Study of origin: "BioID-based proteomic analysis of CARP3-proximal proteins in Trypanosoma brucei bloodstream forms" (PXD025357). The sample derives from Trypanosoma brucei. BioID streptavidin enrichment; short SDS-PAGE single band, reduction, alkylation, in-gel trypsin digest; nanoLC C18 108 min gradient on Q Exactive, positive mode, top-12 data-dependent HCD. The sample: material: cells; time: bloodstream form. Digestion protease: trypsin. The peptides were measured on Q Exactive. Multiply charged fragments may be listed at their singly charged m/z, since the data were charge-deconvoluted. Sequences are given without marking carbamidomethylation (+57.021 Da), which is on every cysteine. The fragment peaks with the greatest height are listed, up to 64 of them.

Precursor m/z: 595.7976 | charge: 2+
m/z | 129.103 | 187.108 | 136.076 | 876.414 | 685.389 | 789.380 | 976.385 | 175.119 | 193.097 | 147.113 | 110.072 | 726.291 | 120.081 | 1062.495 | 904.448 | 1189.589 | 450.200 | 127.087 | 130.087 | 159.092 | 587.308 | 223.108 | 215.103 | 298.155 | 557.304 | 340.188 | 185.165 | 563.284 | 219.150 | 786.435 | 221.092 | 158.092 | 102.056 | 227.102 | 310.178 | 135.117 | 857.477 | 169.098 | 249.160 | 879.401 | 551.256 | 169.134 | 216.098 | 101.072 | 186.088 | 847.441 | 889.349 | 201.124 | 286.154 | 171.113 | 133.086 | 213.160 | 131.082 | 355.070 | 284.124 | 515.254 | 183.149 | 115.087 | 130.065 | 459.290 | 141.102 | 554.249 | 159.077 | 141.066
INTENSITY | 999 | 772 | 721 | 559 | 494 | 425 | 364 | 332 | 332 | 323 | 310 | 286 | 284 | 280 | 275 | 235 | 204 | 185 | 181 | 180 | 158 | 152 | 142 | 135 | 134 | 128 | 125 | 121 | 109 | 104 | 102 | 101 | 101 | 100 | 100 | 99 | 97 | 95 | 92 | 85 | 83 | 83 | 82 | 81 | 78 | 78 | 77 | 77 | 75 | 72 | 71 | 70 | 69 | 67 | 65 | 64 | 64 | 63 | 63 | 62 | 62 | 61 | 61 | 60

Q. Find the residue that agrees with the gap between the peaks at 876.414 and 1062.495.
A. Difference 186.081, in line with tryptophan (W) (residue mass 186.079).

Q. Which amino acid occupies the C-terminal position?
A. The residue is lysine (K).

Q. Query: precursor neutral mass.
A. The value is 1189.581 Da, the product of (m/z − 1.00728) and 2.

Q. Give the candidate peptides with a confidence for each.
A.
#1 KWSPELCE[+14.0157]K | fairly confident

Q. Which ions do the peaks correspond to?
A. 102.06 imm(E) | 129.10 y1-18 | 130.09 y1-17 | 147.11 y1 | 159.09 imm(W) | 298.16 b2-17 | 340.19 int. PEL | 450.20 y3 | 563.28 y4 | 789.38 y6 | 876.41 y7 | 1062.50 y8